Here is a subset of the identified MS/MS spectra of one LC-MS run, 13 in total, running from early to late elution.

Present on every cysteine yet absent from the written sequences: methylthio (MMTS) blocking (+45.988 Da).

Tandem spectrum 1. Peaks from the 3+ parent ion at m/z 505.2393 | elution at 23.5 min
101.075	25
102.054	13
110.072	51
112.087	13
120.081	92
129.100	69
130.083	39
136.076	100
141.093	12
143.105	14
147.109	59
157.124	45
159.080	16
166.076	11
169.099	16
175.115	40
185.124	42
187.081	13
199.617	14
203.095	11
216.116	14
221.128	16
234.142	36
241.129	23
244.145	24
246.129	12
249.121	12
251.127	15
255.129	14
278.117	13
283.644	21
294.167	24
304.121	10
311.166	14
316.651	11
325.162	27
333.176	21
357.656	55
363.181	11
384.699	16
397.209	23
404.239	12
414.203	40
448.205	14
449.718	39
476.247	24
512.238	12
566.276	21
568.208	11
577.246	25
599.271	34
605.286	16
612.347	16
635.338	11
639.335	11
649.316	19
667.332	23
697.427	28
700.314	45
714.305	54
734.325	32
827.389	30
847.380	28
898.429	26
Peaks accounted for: y2 +SK = 234.142 | y3 +Y = 397.209 | y4 +D = 512.238 | y5 +S = 599.271 | y6 +T = 700.314 | y7 +F = 847.380 | b2 +RH = 294.167 | b4++ +SQ = 255.129 | b5 +G = 566.276 | b5++ = 283.644 | b6 +T = 667.332 | b4-H2O++ = 246.129 | b6-H2O = 649.316 | b6-H2O++ = 325.162 | b8-NH3 = 898.429 | b8-NH3++ = 449.718 | a6 = 639.335 | imm. H = 110.072 | imm. R-NH3 = 112.087 | imm. F = 120.081 | imm. Y = 136.076
Top hit: RHSQGTFTSDYSK
Match confidence: confident
Formula: C64H96N20O23; Bond coverage: 9 of 12

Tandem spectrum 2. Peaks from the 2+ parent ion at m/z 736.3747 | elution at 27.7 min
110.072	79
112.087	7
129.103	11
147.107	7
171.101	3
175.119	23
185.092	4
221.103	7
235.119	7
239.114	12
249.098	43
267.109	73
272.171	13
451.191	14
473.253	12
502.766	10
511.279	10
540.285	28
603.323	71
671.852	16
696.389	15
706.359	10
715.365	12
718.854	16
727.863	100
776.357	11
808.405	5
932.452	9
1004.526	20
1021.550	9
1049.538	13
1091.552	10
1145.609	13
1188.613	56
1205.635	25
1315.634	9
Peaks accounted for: y1 +R = 175.119 | y2 +P = 272.171 | y5 +PGN = 540.285 | y6 +R = 696.389 | y9 +PVE = 1021.550 | y9++ = 511.279 | y11 +PS = 1205.635 | y11++ = 603.323 | y12++ +H = 671.852 | b2 +[Acetyl]-SH = 267.109 | b4 +PS = 451.191 | b7 +PVE = 776.357 | b8 +R = 932.452 | y7-NH3 = 808.405 | y9-NH3 = 1004.526 | y9-NH3++ = 502.766 | y10-NH3 = 1091.552 | y11-NH3 = 1188.613 | b2-H2O = 249.098 | a2 = 239.114 | precursor-NH3++ = 727.863 | int(PS) = 185.092 | int(HP) = 235.119 | imm. H = 110.072 | imm. R-NH3 = 112.087
Top hit: [Acetyl]-SHPSPVERPGNPR
Match confidence: confident
Formula: C62H98N22O20; Bond coverage: 7 of 12

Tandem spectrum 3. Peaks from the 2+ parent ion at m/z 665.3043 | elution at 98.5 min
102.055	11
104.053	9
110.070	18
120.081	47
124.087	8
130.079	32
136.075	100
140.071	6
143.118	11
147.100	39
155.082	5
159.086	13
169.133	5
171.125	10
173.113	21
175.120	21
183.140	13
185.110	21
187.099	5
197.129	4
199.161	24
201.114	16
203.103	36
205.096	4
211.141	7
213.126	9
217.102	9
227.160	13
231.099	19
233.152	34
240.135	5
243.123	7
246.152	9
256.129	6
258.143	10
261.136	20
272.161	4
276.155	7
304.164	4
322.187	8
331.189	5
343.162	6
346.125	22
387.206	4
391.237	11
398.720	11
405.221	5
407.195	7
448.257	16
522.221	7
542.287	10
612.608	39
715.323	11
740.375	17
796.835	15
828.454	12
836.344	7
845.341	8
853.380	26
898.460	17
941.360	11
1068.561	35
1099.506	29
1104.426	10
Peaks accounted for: y3 +PFK = 391.237 | y4 +G = 448.257 | y6 +EY = 740.375 | y9 +DMI = 1099.506 | b2 +TE = 231.099 | b3 +D = 346.125 | a2 = 203.103 | imm. E = 102.055 | imm. M = 104.053 | imm. F = 120.081 | imm. Y = 136.075
Top hit: TEDMIEYGPFK
Match confidence: confident
Formula: C60H88N12O20S; Bond coverage: 5 of 10

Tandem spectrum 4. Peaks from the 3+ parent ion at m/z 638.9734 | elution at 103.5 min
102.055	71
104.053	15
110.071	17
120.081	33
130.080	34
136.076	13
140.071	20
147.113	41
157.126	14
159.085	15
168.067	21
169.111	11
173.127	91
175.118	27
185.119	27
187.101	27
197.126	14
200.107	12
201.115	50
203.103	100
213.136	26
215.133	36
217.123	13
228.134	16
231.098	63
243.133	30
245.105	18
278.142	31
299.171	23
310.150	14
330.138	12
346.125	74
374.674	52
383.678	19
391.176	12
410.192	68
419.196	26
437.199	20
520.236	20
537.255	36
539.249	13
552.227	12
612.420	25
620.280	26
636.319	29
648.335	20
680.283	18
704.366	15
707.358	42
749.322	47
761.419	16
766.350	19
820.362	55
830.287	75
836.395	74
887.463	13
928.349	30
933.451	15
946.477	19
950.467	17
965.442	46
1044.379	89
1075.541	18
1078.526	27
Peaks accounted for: y1 +K = 147.113 | y4 +QMM = 537.255 | y5 +V = 636.319 | y6 +A = 707.358 | y7 +E = 836.395 | y8 +E = 965.442 | y9 +L = 1078.526 | b2 +QA = 200.107 | b7 = 766.350 | b7++ = 383.678 | b8++ +A = 419.196 | b9 +L = 950.467 | b4-NH3 = 391.176 | b6-NH3 = 620.280 | b6-H2O++ = 310.150 | b7-NH3 = 749.322 | b7-H2O++ = 374.674 | b8-NH3 = 820.362 | b8-H2O++ = 410.192 | b9-NH3 = 933.451 | int(AVQ) = 299.171 | imm. E = 102.055 | imm. M = 104.053 | imm. H = 110.071
Top hit: QAAHTQEALEEAVQMMK
Match confidence: confident
Formula: C79H131N23O28S2; Bond coverage: 9 of 16

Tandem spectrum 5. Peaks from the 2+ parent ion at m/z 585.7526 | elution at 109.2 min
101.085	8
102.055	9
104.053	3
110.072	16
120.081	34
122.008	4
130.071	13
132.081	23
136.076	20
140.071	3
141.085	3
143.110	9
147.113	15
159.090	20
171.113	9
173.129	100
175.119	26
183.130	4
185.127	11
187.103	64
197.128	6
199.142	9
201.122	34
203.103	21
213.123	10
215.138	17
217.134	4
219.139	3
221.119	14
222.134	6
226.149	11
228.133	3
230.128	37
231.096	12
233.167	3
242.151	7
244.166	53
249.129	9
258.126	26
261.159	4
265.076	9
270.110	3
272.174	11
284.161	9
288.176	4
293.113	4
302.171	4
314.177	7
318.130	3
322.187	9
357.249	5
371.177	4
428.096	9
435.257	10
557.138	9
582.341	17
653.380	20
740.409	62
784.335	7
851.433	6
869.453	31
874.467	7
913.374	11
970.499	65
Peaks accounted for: y1 +K = 147.113 | y2 +P = 244.166 | y3 +I = 357.249 | y6 +YCD = 784.335 | y7 +E = 913.374 | b2 +AW = 258.126 | a2 = 230.128 | imm. E = 102.055 | imm. Y = 136.076 | imm. W = 159.090
Top hit: AWEYCDIPK
Match confidence: confident
Formula: C53H75N11O15S2; Bond coverage: 5 of 8

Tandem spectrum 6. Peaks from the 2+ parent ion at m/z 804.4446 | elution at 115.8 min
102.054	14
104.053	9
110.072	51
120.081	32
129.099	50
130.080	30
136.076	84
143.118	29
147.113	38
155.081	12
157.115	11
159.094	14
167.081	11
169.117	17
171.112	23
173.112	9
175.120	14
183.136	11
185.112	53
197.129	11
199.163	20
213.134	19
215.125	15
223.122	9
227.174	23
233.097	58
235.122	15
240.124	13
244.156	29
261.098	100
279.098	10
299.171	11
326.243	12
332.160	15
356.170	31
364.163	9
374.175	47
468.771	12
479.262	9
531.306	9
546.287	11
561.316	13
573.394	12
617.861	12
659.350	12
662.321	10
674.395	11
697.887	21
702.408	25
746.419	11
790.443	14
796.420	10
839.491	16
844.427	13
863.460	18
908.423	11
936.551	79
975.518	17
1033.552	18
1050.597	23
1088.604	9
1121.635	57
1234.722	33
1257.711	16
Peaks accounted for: y1 +K = 147.113 | y5 = 573.394 | y7 +HE = 839.491 | y8 +P = 936.551 | y8++ = 468.771 | y9 +N = 1050.597 | y10 +A = 1121.635 | y10++ = 561.316 | y11 +L = 1234.722 | y11++ = 617.861 | y12++ +L = 674.395 | b3 +EML = 374.175 | y9-NH3 = 1033.552 | b3-H2O = 356.170 | a1 = 102.054 | a2 = 233.097 | int(LAN) = 299.171 | int(PHE) = 364.163 | imm. M = 104.053 | imm. H = 110.072
Top hit: EMLLANPHELSLLK
Match confidence: confident
Formula: C72H122N18O21S; Bond coverage: 8 of 13

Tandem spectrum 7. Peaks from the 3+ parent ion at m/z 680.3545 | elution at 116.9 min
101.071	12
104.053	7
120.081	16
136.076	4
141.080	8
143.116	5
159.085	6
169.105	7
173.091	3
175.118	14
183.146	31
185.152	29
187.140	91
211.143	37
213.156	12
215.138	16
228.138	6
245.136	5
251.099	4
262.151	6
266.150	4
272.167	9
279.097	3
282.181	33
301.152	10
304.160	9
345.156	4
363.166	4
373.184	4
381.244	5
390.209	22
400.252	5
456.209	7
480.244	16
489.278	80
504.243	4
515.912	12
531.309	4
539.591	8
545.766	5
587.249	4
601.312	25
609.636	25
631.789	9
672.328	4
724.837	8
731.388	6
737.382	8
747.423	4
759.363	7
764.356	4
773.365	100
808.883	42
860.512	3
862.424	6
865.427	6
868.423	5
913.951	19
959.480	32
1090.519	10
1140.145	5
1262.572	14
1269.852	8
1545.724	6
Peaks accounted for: y1 +R = 175.118 | y4 +MKP = 531.309 | y6 +EA = 731.388 | y7 +M = 862.424 | y8 +P = 959.480 | y8++ = 480.244 | y9 +M = 1090.519 | y9++ = 545.766 | y11 +GD = 1262.572 | y11++ = 631.789 | y13++ +SV = 724.837 | y14 +P = 1545.724 | y14++ = 773.365 | y15++ +A = 808.883 | y16++ +L = 865.427 | y17++ +P = 913.951 | y17+++ = 609.636 | y14-H2O++ = 764.356 | int(PLA) = 282.181 | int(PSVGD) = 456.209 | int(PSVGDM) = 587.249 | imm. M = 104.053
Top hit: VLPLAPSVGDMPMEAMKPR
Match confidence: confident
Formula: C89H151N23O25S3; Bond coverage: 12 of 18

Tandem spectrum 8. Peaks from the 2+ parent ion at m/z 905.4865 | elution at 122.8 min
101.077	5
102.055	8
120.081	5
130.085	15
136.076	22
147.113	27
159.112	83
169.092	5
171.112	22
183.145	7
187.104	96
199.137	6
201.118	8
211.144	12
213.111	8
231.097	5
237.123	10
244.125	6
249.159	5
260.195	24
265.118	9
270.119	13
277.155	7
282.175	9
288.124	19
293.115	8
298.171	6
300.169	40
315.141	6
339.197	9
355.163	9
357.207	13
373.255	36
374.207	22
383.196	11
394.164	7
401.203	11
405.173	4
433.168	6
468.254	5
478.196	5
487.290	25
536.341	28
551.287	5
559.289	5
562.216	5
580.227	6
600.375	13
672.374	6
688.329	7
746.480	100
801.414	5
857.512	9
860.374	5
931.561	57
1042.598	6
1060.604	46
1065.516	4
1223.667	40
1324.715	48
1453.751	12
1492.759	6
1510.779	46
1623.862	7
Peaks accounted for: y1 +K = 147.113 | y2 +L = 260.195 | y4 +YL = 536.341 | y6 +PL = 746.480 | y8 +GQ = 931.561 | y9 +E = 1060.604 | y10 +Y = 1223.667 | y11 +T = 1324.715 | y12 +E = 1453.751 | y13 +G = 1510.779 | y14 +I = 1623.862 | y1-NH3 = 130.085 | y7-NH3 = 857.512 | y9-H2O = 1042.598 | y13-H2O = 1492.759 | a2 = 159.112 | int(IG) = 171.112 | int(PL) = 211.144 | int(ET) = 231.097 | int(TY-CO) = 237.123 | int(LY-CO) = 249.159 | int(TY) = 265.118 | int(LY) = 277.155 | int(YE) = 293.115 | int(PLY) = 374.207 | int(ETY) = 394.164 | int(IGET) = 401.203 | int(YEGQ) = 478.196 | int(PLYL) = 487.290 | int(PLYLL) = 600.375 | imm. E = 102.055 | imm. Y = 136.076
Top hit: SVIGETYEGQPLYLLK
Match confidence: confident
Formula: C84H132N18O26; Bond coverage: 11 of 15

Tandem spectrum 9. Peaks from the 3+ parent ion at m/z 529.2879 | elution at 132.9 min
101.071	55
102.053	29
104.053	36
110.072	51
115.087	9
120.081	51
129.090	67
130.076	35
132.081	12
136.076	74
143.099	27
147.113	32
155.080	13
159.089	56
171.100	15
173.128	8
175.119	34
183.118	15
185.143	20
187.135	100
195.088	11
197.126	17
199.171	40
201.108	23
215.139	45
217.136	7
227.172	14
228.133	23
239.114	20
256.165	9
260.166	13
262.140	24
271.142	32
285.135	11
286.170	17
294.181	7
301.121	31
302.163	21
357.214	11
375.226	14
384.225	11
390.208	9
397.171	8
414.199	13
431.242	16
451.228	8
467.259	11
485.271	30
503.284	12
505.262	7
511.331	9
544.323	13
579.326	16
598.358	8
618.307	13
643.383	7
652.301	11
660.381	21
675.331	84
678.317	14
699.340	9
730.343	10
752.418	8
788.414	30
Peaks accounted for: y1 +K = 147.113 | y2 +D = 262.140 | y3 +L = 375.226 | y4 +Q = 503.284 | y5 +D = 618.307 | y6 +G = 675.331 | y7 +I = 788.414 | b2 +TI = 215.139 | b4 +AA = 357.214 | b5 +Q = 485.271 | b6 +L = 598.358 | b2-H2O = 197.126 | b5-H2O = 467.259 | int(IAA) = 256.165 | int(AAQ) = 271.142 | int(IAAQ) = 384.225 | int(IGDQ) = 414.199 | imm. Q = 101.071
Top hit: TIAAQLAEIGDQLDK
Match confidence: confident
Formula: C68H116N18O25; Bond coverage: 11 of 14

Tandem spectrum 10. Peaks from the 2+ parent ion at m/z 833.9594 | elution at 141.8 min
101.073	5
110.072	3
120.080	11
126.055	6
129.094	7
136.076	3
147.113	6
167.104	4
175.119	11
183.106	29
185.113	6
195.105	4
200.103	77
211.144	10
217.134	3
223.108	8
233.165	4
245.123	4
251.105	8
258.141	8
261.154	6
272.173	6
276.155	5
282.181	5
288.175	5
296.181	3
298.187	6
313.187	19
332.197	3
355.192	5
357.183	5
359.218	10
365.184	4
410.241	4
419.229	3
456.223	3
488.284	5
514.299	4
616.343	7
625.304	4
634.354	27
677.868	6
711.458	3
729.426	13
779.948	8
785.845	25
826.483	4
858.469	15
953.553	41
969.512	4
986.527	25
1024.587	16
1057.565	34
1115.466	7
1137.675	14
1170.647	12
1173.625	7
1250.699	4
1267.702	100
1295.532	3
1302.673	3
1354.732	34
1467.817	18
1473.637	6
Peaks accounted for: y1 +R = 175.119 | y4 +EAL = 488.284 | y5 +Q = 616.343 | y6 +L = 729.426 | y7 +E = 858.469 | y8 +Q = 986.527 | y9 +A = 1057.565 | y10 +L = 1170.647 | y11 +P = 1267.702 | y11++ = 634.354 | y12 +S = 1354.732 | y12++ = 677.868 | y13 +L = 1467.817 | b2 +AQ = 200.103 | b3 +L = 313.187 | int(PL) = 211.144 | int(PLA) = 282.181 | int(PLAQ) = 410.241
Top hit: AQLSPLAQELQEALR
Match confidence: confident
Formula: C72H123N21O24; Bond coverage: 11 of 14

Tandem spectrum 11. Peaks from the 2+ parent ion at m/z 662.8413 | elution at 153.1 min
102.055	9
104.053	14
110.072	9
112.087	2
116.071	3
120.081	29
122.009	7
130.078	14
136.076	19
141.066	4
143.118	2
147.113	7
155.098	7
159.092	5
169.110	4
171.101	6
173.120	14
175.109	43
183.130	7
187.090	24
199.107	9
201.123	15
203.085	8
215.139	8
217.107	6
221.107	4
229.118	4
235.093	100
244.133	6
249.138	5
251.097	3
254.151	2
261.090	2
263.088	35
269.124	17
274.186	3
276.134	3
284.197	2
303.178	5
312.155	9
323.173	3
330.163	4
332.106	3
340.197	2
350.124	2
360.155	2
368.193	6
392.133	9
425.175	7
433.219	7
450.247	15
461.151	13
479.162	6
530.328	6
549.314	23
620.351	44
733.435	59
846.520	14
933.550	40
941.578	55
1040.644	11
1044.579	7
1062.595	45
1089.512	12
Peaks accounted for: y2 +QR = 303.178 | y3 +F = 450.247 | y4 +V = 549.314 | y5 +A = 620.351 | y6 +L = 733.435 | y7 +L = 846.520 | y8 +S = 933.550 | y9 +E = 1062.595 | b2 +CI = 263.088 | b3 +E = 392.133 | b4 +S = 479.162 | y3-NH3 = 433.219 | y9-H2O = 1044.579 | b4-H2O = 461.151 | a1 = 122.009 | a2 = 235.093 | int(SL) = 201.123 | int(FQ) = 276.134 | int(LAV) = 284.197 | imm. E = 102.055 | imm. R-NH3 = 112.087 | imm. F = 120.081
Top hit: CIESLLAVFQR
Match confidence: confident
Formula: C58H97N15O16S2; Bond coverage: 8 of 10

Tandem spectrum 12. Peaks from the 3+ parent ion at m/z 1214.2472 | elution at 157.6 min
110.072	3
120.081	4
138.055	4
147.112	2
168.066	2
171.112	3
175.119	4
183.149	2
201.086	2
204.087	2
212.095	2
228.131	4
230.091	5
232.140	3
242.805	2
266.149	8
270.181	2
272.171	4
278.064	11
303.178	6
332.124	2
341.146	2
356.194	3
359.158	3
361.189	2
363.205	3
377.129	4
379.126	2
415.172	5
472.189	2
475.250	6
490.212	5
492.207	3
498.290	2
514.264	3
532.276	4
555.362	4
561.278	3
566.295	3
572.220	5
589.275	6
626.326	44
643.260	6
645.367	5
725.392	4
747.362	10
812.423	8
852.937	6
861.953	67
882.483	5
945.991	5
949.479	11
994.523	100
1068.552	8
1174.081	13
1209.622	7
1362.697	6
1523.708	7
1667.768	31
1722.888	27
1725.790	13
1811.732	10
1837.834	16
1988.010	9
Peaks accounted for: y1 +R = 175.119 | y2 +Q = 303.178 | y5 +PPE = 626.326 | y6 +V = 725.392 | y6++ = 363.205 | y7 +S = 812.423 | y8 +H = 949.479 | y8++ = 475.250 | y10 +FI = 1209.622 | y15 = 1722.888 | y15++ = 861.953 | y17++ +PA = 945.991 | y18 +P = 1988.010 | y18++ = 994.523 | y21++ +PLC = 1174.081 | b3 +GCA = 278.064 | b4 +V = 377.129 | y15-H2O++ = 852.937 | int(AV) = 171.112 | int(PPA) = 266.149 | int(QTE-H2O) = 341.146 | int(QLN) = 356.194 | int(QTE) = 359.158 | int(PPGYV) = 514.264 | imm. H = 110.072 | imm. F = 120.081
Top hit: GCAVQLNFGQTEPLCPPAPPGYVFIHSVPPEQR
Match confidence: fairly confident
Formula: C163H246N42O45S4; Bond coverage: 13 of 32

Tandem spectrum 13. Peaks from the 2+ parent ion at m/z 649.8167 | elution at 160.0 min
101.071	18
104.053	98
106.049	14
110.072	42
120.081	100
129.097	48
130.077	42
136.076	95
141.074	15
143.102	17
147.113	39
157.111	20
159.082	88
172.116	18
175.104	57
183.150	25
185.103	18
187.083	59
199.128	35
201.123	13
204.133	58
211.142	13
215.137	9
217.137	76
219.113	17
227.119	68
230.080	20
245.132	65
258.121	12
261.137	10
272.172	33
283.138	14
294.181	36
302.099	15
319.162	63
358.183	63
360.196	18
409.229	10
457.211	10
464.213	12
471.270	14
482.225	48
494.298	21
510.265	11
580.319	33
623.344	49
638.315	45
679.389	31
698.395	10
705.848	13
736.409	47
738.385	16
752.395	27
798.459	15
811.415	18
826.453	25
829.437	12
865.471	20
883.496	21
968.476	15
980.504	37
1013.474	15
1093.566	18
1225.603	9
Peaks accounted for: y1 +K = 147.113 | y2 +F = 294.181 | y4 +SI = 494.298 | y5 +E = 623.344 | y7 +FL = 883.496 | b3 +DAD = 302.099 | y8-NH3 = 980.504 | imm. F = 120.081
Top hit: DADNFLESIFK
Match confidence: confident
Formula: C59H87N13O20; Bond coverage: 6 of 10

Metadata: Species sampled: Gallus gallus. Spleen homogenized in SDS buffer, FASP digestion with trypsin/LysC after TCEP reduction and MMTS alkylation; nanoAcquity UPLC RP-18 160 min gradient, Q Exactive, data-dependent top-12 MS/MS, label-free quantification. Conditions of this sample: strain: specific-pathogen-free White Leghorn; material: spleen; time: 4 days post-infection. The proteins had been digested by trypsin. Recorded on Q Exactive.